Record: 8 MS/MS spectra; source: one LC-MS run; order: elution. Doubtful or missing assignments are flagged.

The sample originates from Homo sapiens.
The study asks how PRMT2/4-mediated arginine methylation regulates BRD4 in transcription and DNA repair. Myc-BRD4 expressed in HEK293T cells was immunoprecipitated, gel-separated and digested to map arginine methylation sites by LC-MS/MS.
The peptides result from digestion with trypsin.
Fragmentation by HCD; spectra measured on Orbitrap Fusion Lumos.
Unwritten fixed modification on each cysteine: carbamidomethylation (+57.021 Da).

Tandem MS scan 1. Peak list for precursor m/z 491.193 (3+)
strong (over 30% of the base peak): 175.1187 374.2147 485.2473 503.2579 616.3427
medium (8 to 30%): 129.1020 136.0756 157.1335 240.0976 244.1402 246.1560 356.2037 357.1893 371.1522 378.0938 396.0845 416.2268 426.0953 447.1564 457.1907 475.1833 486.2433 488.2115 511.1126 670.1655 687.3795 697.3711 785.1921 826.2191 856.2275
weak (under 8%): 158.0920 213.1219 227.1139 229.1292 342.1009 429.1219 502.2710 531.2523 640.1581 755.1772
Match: SREDEDALEQAR and an iron(III) ion in place of three protons (+52.911 Da), position not fixed by the fragments
Match probability: 90%
From protein: Bromodomain-containing protein 4 (BRD4, O60885)
Annotation:
y1-NH3: 158.0920
y1: 175.1187
b2-NH3: 227.1139
y2-NH3: 229.1292
b2: 244.1402
y2: 246.1560
y3-H2O: 356.2037
y3-NH3: 357.1893
y3: 374.2147
b3: 426.0953
y4-H2O: 485.2473
y4: 503.2579
y5: 616.3427
b5: 670.1655
y6: 687.3795
b6: 785.1921
b7: 856.2275

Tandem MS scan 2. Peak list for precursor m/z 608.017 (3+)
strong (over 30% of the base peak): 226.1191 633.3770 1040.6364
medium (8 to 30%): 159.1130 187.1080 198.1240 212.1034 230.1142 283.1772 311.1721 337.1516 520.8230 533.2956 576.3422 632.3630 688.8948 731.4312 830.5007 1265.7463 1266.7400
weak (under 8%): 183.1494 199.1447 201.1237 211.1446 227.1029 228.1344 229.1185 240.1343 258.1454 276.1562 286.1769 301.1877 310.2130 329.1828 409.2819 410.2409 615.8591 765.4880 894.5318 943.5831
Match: AASVVQ(deam)PQPLVVVKEEK
Match probability: 95%
Matched intensity: 92% | Bond coverage: 10 of 16 | From protein: Bromodomain-containing protein 4 (BRD4, O60885)
Annotation:
internal SV-CO: 159.1130
internal PL-CO: 183.1494
internal SV: 187.1080
internal PQ-CO: 198.1240
internal VV: 199.1447
internal VQ(deam)-CO: 201.1237
internal PL: 211.1446
b3-H2O: 212.1034
internal PQ: 226.1191
internal Q(deam)P: 227.1029
internal VQ(deam): 229.1185
b3: 230.1142
y2-H2O: 258.1454
y2: 276.1562
internal SVV: 286.1769
a4: 301.1877
internal PLV: 310.2130
b4-H2O: 311.1721
b4: 329.1828
internal PLVV: 409.2819
b5-H2O: 410.2409
y9++: 520.8230
y4: 533.2956
y10-NH3++: 576.3422
y5: 632.3630
y11++: 633.3770
y12-H2O++: 688.8948
y6: 731.4312
y7: 830.5007
y8: 943.5831
y9: 1040.6364
y11: 1265.7463
y11 iso1: 1266.7400

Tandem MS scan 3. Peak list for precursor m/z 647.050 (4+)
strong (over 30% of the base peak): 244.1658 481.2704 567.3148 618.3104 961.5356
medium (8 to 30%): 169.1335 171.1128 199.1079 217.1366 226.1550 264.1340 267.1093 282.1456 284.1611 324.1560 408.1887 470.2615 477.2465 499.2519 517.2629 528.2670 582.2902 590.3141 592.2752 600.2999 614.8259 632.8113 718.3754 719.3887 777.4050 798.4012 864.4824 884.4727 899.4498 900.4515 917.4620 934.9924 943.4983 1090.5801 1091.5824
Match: unassigned

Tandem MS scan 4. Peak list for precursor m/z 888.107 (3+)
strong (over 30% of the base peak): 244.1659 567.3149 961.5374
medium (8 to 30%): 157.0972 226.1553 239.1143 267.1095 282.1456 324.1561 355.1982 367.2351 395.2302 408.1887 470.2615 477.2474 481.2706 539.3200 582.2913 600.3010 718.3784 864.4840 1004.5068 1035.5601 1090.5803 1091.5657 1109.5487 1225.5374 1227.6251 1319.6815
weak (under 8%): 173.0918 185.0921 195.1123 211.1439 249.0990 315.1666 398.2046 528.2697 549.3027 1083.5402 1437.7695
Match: KADTTT(ph)PTTIDPIHEPPSLPPEPK
Match probability: 45%
Also possible: KADT(ph)TTPTTIDPIHEPPSLPPEPK, probability 15%; KADTT(ph)TPTTIDPIHEPPSLPPEPK, probability 15%; KADTTTPTT(ph)IDPIHEPPSLPPEPK, probability 5%
The fragments leave the site open.
Annotation for the leading candidate:
internal PS-CO: 157.0972
internal PS: 185.0921
internal PP: 195.1123
internal PI: 211.1439
y2-H2O: 226.1553
internal HE-CO: 239.1143
y2: 244.1659
internal HE-H2O: 249.0990
internal HE: 267.1095
internal PPS: 282.1456
b3: 315.1666
internal EPP: 324.1561
y3-H2O: 355.1982
internal PPSL: 395.2302
b4-H2O: 398.2046
y4: 470.2615
internal PIHE: 477.2474
y9++: 481.2706
internal PTTID: 528.2697
y5-H2O: 549.3027
y5: 567.3149
b6-H3PO4: 600.3010
y8: 864.4840
y9: 961.5374
y10: 1090.5803
b11: 1225.5374
y13: 1437.7695

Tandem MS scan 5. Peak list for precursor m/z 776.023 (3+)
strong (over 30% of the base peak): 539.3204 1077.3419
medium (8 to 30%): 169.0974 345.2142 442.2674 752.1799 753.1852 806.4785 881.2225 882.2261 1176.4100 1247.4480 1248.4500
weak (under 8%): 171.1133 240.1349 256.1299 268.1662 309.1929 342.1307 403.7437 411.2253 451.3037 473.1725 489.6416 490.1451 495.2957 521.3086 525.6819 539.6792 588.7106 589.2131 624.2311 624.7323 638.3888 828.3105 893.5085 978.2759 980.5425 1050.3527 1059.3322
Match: MPDEPEEPVVAVSSPAVPPPTK, carrying an iron(III) ion in place of three protons (+52.911 Da) at an undetermined site
Match probability: 90%
From protein: Bromodomain-containing protein 4 (BRD4, O60885)
Annotation:
internal PA: 169.0974
internal VA: 171.1133
internal SPA: 256.1299
internal PAV: 268.1662
internal PDE: 342.1307
y3: 345.2142
y8++: 403.7437
y4: 442.2674
b4: 473.1725
y5-H2O: 521.3086
y5: 539.3204
y6: 638.3888
b6: 752.1799
y8: 806.4785
b7: 881.2225
b7 iso1: 882.2261
y9: 893.5085
b8: 978.2759
y10: 980.5425
b9-H2O: 1059.3322
b9: 1077.3419
b10: 1176.4100
b11: 1247.4480
b11 iso1: 1248.4500

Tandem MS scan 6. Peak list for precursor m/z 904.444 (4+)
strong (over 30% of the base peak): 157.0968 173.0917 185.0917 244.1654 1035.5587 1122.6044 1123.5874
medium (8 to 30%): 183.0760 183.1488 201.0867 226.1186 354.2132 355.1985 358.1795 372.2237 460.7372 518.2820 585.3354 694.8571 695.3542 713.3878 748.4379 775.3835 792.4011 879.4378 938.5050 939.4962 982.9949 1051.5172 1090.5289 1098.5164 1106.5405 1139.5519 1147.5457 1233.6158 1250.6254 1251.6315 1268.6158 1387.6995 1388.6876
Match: EAPSPLM(ox)IHSPQMSQFQSLTHQ(deam)SPPQQNVQPK
Match probability: 85%
Matched intensity: 67% | Bond coverage: 12 of 31 | From protein: Bromodomain-containing protein 4 (BRD4, O60885)
Annotation:
internal PS-CO: 157.0968
a2: 173.0917
b2-H2O: 183.0760
internal PS: 185.0917
b2: 201.0867
internal PQ: 226.1186
y2: 244.1654
y3-H2O: 354.2132
y3-NH3: 355.1985
internal PLM(ox): 358.1795
y3: 372.2237
y9++: 518.2820
y5: 585.3354
internal PLM(ox)IHS: 695.3542
y6: 713.3878
y8: 938.5050
y17++: 982.9949
y9: 1035.5587
y29+++: 1106.5405
y20-NH3++: 1147.5457
y11-H2O: 1233.6158
y11: 1251.6315
y22++: 1268.6158
y12: 1388.6876

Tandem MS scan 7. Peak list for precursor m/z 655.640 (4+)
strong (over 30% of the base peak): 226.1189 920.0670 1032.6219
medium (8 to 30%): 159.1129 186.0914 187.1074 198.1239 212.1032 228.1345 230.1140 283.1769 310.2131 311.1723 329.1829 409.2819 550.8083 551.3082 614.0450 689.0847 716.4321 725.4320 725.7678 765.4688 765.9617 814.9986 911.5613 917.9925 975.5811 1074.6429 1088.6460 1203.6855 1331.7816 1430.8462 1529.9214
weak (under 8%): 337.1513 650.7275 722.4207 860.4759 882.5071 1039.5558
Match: AASVVQPQPLVVVKEE(-h2o)KIHSPIIR
Match probability: 20%
Also possible: AASVVQPQPLVVVKEEKIHS(-h2o)PIIR, probability 10%; AASVVQPQPLVVVKE(-h2o)EKIHSPIIR, probability 5%
The fragments leave the site open.
Annotation for the leading candidate:
internal SV-CO: 159.1129
internal SV: 187.1074
internal QP-CO: 198.1239
b3-H2O: 212.1032
internal QP: 226.1189
internal VQ: 228.1345
b3: 230.1140
internal PLV: 310.2131
b4-H2O: 311.1723
b4: 329.1829
internal PLVV: 409.2819
y13++: 765.4688
y14++: 814.9986
y16-NH3++: 911.5613
y16++: 920.0670
y17-NH3++: 975.5811
y18++: 1032.6219
y9: 1074.6429
y10: 1203.6855
y11: 1331.7816
y12: 1430.8462
y13: 1529.9214

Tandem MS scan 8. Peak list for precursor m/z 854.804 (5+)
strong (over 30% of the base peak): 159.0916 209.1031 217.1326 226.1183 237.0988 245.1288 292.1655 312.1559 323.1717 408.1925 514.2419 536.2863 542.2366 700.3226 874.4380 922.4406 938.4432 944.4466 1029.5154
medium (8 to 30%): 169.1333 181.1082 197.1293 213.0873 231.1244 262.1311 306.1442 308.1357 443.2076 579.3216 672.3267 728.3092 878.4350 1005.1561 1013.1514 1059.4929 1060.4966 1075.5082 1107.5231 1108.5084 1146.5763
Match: HAAYAWPFYKPVDVEALGLHDYCDIIKHPMDMSTIK + a calcium ion in place of two protons (+37.947 Da) (site open)
Match probability: 40%
Annotation:
Imm-W: 159.0916
internal PV-CO: 169.1333
a2: 181.1082
internal PV: 197.1293
b2: 209.1031
internal PF-CO: 217.1326
internal PF: 245.1288
b3-H2O: 262.1311
internal YK: 292.1655
internal AAY: 306.1442
internal PFY: 408.1925
b4: 443.2076
b5: 514.2419
internal PFYK: 536.2863
y5: 579.3216
a6: 672.3267
b6: 700.3226
y8: 922.4406
b8: 944.4466
y9: 1059.4929
y9 iso1: 1060.4966
b19-NH3++: 1075.5082
b9: 1107.5231